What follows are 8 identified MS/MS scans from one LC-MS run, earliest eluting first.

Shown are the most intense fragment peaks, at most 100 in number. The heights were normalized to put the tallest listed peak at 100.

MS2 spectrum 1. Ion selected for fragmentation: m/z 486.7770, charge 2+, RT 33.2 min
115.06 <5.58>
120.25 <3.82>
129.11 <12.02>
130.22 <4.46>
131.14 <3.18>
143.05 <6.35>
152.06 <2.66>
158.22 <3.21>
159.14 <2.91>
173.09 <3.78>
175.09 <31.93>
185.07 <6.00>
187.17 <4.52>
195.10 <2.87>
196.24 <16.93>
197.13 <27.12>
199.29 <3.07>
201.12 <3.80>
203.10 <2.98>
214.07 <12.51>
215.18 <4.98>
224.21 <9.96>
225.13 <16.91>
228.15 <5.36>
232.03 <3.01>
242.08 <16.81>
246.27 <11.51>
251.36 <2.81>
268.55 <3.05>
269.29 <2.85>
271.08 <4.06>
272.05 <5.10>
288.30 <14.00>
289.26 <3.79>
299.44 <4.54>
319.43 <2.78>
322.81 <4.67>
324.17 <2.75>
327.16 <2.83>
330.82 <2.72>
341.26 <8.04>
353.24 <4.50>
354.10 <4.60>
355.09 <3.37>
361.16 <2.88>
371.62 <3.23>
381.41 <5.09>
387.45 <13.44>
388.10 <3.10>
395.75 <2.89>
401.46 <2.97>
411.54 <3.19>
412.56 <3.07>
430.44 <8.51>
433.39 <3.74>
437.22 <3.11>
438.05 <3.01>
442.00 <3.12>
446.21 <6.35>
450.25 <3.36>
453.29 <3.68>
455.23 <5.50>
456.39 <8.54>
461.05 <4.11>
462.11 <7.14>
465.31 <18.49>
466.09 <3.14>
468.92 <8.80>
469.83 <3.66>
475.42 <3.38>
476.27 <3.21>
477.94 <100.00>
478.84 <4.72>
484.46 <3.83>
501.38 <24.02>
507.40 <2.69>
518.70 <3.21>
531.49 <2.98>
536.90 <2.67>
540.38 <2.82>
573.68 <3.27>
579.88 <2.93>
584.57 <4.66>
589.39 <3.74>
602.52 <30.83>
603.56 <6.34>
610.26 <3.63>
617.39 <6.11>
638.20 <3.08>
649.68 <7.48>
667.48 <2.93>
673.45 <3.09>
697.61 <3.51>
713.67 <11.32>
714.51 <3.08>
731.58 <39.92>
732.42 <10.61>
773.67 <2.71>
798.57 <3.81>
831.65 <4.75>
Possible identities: {"QLETNVIR": "confident"}
Calculated mass: 971.5400 Da
Mass error: -0.6 ppm
Stretches of unproven order: Q1-L2
Peaks accounted for:
- 175.09: y1
- 214.07: a2
- 224.21: b2-H2O
- 225.13: b2-NH3
- 242.08: b2
- 288.30: y2
- 353.24: b3-H2O
- 387.45: y3
- 477.94: precursor-H2O(2+)
- 501.38: y4
- 602.52: y5
- 603.56: y5 iso1
- 667.48: b6-H2O
- 731.58: y6
- 732.42: y6 iso1
- 798.57: b7

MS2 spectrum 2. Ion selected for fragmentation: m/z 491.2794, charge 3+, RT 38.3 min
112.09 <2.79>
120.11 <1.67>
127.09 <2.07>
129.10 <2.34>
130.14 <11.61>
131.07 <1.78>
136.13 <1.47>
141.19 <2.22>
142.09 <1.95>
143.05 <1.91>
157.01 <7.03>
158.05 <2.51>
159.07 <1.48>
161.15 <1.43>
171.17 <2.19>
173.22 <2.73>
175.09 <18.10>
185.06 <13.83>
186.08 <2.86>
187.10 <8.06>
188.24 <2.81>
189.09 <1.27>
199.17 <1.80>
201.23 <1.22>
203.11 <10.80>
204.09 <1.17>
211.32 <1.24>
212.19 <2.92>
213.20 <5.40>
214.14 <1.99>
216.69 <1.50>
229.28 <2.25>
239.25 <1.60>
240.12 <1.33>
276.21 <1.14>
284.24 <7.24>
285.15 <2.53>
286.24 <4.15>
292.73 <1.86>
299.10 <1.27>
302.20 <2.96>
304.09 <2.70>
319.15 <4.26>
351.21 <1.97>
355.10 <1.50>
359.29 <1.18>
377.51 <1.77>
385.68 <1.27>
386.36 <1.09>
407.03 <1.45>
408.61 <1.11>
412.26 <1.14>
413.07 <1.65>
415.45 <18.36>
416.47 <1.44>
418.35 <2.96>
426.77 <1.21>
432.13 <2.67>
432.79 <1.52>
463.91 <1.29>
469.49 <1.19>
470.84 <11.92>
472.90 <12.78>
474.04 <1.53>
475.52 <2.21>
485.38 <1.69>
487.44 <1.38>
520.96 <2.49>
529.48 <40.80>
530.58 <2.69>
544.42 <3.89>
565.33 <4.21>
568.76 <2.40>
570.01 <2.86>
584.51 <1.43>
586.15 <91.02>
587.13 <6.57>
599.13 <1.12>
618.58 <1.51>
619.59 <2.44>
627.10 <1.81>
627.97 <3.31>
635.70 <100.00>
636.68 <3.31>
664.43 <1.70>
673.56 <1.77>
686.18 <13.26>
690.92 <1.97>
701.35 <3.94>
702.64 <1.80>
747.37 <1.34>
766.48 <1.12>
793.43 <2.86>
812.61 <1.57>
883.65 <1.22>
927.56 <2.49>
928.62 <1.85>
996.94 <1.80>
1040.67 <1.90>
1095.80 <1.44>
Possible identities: {"TTVLIDREGQIAR": "confident"}
Calculated mass: 1470.8154 Da
Mass error: +0.6 ppm
Stretches of unproven order: R7-E8, G9-A12
Peaks accounted for:
- 175.09: y1
- 185.06: b2-H2O
- 203.11: b2
- 284.24: b3-H2O
- 302.20: b3
- 415.45: y7(2+)
- 472.90: y8(2+)
- 529.48: y9(2+)
- 544.42: y5
- 586.15: y10(2+)
- 635.70: y11(2+)
- 686.18: y12(2+)

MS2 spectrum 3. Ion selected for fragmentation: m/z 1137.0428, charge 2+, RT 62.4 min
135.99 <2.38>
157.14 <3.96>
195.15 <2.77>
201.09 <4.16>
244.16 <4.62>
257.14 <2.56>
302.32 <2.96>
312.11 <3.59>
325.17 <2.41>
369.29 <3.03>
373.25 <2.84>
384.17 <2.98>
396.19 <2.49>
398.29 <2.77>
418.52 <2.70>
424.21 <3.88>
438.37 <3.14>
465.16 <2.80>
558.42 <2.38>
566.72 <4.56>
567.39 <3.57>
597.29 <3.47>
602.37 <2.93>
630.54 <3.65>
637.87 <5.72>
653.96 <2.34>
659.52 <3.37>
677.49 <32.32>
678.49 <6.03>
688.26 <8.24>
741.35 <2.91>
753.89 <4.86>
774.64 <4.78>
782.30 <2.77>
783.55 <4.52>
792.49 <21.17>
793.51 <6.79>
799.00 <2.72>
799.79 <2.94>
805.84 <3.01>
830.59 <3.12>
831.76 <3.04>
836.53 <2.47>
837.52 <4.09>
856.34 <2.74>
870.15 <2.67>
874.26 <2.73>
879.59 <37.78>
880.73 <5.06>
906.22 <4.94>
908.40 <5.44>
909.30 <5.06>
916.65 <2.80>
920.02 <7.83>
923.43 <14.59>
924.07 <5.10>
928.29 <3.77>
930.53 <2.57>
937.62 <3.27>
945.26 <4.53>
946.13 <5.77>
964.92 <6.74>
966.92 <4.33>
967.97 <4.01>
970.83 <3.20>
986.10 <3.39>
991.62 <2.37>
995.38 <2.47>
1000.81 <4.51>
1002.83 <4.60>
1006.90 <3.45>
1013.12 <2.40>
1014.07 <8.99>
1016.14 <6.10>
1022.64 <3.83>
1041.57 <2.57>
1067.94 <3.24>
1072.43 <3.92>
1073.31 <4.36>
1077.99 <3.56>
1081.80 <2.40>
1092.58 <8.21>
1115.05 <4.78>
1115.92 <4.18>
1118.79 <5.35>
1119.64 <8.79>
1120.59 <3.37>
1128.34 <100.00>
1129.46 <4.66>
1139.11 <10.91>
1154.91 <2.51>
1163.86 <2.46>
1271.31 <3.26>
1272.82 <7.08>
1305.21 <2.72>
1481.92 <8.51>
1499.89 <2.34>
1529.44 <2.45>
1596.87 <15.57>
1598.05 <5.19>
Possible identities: {"ELSADAAVLERNPDDASTWGR": "fairly confident"}
Calculated mass: 2272.0720 Da
Mass error: -0.4 ppm
Stretches of unproven order: E1-L2, S3-D5, A6-D14, A16-R21
Peaks accounted for:
- 302.32: a3
- 373.25: a4
- 659.52: y6-H2O
- 677.49: y6
- 678.49: y6 iso1
- 792.49: y7
- 793.51: y7 iso1
- 879.59: y16(2+)
- 1016.14: y19(2+)
- 1128.34: precursor-H2O(2+)
- 1481.92: b14
- 1499.89: y13-NH3
- 1596.87: b15
- 1598.05: b15 iso1

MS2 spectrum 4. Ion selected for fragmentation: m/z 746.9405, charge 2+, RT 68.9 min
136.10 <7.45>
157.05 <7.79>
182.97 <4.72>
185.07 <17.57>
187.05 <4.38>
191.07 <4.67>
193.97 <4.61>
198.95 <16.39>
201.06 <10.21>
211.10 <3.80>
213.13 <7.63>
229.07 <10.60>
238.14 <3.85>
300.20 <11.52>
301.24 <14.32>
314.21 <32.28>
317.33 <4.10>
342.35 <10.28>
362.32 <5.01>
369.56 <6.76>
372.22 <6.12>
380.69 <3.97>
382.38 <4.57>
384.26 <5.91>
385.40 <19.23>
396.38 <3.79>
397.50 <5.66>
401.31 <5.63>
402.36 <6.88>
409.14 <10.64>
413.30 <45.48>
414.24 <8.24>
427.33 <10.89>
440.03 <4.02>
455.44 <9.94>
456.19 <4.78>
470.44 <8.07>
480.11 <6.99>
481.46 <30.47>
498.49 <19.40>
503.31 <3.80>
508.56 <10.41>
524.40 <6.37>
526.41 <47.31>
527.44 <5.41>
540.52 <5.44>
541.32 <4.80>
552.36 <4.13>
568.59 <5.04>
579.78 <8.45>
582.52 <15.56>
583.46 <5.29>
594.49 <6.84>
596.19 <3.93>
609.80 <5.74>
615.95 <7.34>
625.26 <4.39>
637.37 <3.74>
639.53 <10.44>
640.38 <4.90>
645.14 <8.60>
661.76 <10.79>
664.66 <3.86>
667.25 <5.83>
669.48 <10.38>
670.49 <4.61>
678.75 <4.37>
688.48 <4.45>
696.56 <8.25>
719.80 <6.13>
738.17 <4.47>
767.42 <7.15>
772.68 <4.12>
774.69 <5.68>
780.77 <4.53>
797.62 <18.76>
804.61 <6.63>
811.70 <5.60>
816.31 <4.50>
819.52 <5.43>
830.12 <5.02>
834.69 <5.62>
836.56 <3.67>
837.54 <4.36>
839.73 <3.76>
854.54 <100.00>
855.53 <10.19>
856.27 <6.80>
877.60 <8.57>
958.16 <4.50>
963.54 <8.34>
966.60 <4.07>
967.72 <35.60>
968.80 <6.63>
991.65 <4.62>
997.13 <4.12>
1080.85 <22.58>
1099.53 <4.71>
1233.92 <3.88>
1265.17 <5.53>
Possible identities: {"LAEVLIGQSPIAGPK": "confident"}
Calculated mass: 1491.8661 Da
Mass error: +0.2 ppm
Stretches of unproven order: L1-A2, P10-I11, G13-K15
Peaks accounted for:
- 185.07: b2
- 301.24: y3
- 314.21: b3
- 372.22: y4
- 385.40: a4
- 413.30: b4
- 414.24: b4 iso1
- 498.49: a5
- 526.41: b5
- 527.44: b5 iso1
- 582.52: y6
- 583.46: y6 iso1
- 639.53: b6
- 640.38: b6 iso1
- 669.48: y7
- 670.49: y7 iso1
- 696.56: b7
- 797.62: y8
- 836.56: y9-H2O
- 837.54: y9-NH3
- 854.54: y9
- 855.53: y9 iso1
- 967.72: y10
- 968.80: y10 iso1
- 991.65: b10-NH3
- 1080.85: y11

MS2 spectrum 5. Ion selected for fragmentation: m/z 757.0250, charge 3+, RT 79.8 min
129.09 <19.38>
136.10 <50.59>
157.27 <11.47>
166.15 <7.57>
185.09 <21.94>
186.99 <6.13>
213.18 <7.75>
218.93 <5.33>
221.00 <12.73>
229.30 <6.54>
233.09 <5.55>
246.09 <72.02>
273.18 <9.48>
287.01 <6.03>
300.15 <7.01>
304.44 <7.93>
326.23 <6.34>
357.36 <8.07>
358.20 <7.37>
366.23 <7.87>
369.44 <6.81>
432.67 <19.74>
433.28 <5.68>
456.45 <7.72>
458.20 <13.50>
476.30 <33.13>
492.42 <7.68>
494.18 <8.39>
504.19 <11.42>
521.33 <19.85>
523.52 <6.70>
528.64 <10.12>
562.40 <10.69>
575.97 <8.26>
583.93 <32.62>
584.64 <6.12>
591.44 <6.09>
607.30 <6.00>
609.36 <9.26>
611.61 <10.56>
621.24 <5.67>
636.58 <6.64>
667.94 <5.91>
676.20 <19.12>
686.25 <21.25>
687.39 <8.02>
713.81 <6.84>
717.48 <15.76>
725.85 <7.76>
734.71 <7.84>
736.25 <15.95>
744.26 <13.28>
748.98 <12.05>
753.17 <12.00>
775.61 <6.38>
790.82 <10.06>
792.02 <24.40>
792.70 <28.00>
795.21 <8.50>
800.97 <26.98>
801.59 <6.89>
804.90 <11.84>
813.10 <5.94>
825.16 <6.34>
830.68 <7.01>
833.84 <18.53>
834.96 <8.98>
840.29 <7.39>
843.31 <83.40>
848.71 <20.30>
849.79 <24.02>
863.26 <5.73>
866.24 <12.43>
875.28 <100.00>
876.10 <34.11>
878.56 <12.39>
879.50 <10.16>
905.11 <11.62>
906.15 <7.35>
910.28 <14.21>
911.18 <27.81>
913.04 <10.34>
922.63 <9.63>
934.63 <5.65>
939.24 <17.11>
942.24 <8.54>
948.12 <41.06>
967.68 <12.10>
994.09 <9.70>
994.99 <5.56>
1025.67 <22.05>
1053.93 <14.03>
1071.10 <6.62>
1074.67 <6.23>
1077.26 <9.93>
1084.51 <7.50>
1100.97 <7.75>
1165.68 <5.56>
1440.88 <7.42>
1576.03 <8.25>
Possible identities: {"YGDNAPM[+15.9949]AVIEFVDRDVDAR": "confident"}
Calculated mass: 2268.0481 Da
Mass error: +2.2 ppm
Stretches of unproven order: P6-M7, E11-D14, R15-D18, A19-R20
Peaks accounted for:
- 136.10: immonium Y
- 221.00: b2
- 246.09: y2
- 366.23: y6(2+)
- 433.28: b4-NH3
- 504.19: b5-NH3
- 521.33: b5
- 583.93: y15(3+)
- 611.61: y10(2+)
- 667.94: y11(2+)
- 717.48: y12(2+)
- 753.17: y13(2+)
- 875.28: y15(2+)
- 910.28: y16(2+)
- 967.68: y17(2+)
- 1053.93: y19(2+)
- 1074.67: y9-H2O

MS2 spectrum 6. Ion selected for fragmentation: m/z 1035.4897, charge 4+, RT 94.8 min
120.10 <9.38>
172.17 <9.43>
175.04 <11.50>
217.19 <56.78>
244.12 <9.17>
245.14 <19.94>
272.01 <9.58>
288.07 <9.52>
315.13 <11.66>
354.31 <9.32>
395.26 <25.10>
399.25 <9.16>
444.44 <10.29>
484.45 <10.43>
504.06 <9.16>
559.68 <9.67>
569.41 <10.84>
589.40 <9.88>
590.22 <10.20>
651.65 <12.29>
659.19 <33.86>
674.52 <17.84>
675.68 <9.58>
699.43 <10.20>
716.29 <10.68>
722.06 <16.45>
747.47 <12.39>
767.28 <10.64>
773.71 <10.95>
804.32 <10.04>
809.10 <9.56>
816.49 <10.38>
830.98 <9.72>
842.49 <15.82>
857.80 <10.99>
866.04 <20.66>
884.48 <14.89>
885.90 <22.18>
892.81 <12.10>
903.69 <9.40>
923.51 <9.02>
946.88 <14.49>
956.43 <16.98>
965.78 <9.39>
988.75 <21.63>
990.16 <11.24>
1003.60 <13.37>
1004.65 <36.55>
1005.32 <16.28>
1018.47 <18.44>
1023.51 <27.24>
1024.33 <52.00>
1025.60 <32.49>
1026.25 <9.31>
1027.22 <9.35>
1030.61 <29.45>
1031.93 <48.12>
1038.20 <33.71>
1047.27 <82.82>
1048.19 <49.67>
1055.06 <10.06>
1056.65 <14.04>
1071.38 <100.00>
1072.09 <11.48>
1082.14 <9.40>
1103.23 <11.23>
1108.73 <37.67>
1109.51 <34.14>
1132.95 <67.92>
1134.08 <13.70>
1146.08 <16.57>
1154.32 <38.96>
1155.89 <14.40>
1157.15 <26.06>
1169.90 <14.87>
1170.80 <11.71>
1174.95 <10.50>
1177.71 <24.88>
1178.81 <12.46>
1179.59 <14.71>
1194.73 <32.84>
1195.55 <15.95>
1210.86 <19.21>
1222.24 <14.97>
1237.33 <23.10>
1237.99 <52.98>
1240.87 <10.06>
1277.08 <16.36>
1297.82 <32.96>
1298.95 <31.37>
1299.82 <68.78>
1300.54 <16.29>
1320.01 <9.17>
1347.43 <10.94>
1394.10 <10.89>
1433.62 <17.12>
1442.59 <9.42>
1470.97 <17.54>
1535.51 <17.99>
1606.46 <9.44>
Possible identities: {"MLGGAEDAALAAGAGVELVHC[+57.0215]YSLVHDDLPAMDDDDLRR": "confident"}
Calculated mass: 4137.9194 Da
Mass error: +2.5 ppm
Stretches of unproven order: M1-L2, G3-A9, L10-A11, V16-V19, H20-D27, L29-D33, L37-R38
Peaks accounted for:
- 175.04: y1
- 217.19: a2
- 245.14: b2
- 395.26: y6(2+)
- 444.44: y3
- 659.19: y11(2+)
- 674.52: y5 or b7
- 816.49: b9
- 903.69: b27(3+)
- 1004.65: y26(3+)
- 1018.47: y8-NH3
- 1047.27: y28(3+)
- 1071.38: b12
- 1108.73: y30(3+)
- 1222.24: y20(2+)
- 1442.59: y24(2+)
- 1470.97: y25(2+)

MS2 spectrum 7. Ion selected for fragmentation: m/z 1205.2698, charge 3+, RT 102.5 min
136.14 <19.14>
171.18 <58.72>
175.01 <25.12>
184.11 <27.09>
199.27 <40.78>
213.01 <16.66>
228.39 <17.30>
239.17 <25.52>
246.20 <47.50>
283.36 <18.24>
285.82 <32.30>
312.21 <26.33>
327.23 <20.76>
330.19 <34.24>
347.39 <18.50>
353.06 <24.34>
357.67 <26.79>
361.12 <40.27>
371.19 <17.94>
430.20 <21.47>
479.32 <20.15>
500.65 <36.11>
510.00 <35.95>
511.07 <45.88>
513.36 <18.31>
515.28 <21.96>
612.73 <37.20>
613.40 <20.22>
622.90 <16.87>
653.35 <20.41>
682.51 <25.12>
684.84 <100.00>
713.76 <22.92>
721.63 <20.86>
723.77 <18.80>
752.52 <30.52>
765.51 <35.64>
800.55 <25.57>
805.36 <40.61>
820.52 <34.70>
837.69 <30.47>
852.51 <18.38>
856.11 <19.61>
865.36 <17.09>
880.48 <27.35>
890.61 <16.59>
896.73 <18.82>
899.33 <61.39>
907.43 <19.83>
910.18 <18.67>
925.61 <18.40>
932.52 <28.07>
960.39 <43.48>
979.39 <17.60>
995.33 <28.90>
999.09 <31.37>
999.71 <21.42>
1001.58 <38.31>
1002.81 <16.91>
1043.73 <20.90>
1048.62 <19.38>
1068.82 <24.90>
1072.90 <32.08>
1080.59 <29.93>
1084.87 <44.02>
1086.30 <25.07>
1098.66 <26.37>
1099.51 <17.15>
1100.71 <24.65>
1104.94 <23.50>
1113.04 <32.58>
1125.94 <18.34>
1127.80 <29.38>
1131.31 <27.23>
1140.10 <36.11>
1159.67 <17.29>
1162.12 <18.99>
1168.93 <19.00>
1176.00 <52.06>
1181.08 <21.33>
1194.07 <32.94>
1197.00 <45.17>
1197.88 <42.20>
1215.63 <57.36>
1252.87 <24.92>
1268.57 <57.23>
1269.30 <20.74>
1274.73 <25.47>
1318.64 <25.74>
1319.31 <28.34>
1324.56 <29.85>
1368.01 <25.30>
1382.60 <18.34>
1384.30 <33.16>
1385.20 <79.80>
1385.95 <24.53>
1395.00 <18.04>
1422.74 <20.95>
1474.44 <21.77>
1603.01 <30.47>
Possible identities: {"VVPDSAEAEKALLFM[+15.9949]PNALTDGIDVSDDPLIDAR": "fairly confident"}
Calculated mass: 3612.7869 Da
Mass error: +0.2 ppm
Stretches of unproven order: P3-D4, S5-F14, P16-I23, S26-I31
Peaks accounted for:
- 171.18: a2
- 175.01: y1
- 199.27: b2
- 246.20: y2
- 361.12: y3
- 880.48: b9-H2O
- 999.09: y19(2+)
- 1001.58: y9
- 1048.62: b20-H2O(2+)
- 1068.82: y30(3+)
- 1072.90: y20(2+)
- 1080.59: b11-NH3
- 1100.71: y10
- 1215.63: y11

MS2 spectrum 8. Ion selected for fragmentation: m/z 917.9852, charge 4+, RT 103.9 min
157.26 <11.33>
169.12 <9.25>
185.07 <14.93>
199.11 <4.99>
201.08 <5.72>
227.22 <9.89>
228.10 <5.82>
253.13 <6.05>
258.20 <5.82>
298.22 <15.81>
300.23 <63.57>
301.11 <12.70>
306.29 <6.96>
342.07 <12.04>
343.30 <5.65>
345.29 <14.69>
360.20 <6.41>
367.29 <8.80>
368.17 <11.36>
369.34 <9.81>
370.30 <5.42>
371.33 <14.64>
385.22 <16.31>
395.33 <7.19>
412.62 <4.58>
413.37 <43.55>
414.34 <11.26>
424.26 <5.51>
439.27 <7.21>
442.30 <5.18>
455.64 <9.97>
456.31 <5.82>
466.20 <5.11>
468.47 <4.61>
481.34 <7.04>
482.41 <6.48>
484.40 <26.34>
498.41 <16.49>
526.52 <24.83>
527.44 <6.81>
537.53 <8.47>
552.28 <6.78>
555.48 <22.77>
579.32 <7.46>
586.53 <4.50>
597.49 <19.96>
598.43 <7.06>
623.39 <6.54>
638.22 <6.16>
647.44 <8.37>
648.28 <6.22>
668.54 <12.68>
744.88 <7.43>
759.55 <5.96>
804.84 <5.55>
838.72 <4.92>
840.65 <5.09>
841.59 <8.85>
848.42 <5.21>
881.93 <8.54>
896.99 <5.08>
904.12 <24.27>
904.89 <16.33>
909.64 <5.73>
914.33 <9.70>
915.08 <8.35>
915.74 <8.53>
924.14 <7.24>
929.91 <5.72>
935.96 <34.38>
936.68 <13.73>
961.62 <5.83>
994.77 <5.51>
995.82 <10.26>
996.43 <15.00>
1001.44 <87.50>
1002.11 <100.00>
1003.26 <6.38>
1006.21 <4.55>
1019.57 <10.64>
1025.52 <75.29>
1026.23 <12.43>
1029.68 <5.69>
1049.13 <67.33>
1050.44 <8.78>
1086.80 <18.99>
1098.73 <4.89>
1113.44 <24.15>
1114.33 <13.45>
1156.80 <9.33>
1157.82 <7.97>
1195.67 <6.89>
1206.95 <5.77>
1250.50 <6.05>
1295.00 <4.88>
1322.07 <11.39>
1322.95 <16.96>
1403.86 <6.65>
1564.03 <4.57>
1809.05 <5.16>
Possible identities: {"LADLLAAPVYGSSWPAHIPFPTAHPLWMGNLPTK": "fairly confident"}
Calculated mass: 3667.9014 Da
Mass error: +2.8 ppm
Stretches of unproven order: L1-A2, P8-V9, G11-W14, P15-I18, P19-A23, P25-L31, P32-K34
Peaks accounted for:
- 157.26: a2
- 185.07: b2
- 300.23: b3
- 345.29: y3
- 395.33: b4-H2O
- 413.37: b4
- 414.34: b4 iso1
- 498.41: a5
- 526.52: b5
- 527.44: b5 iso1
- 555.48: y5-NH3
- 597.49: b6
- 598.43: b6 iso1
- 647.44: y11(2+)
- 668.54: b7
- 881.93: y24(3+)
- 904.12: y16(2+)
- 935.96: y25(3+)
- 1001.44: y27(3+)
- 1113.44: y20(2+)
- 1156.80: y10
- 1157.82: y10 iso1
- 1322.07: y24(2+)

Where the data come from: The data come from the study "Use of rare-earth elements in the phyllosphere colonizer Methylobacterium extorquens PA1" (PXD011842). The sample under study is from Methylorubrum extorquens PA1. The sample: strain: PA1; material: bacterial cells. Protease for the digest: trypsin. Fragment spectra were generated by HCD and measured on Orbitrap Fusion. Fragment m/z values are accurate only to about 0.5.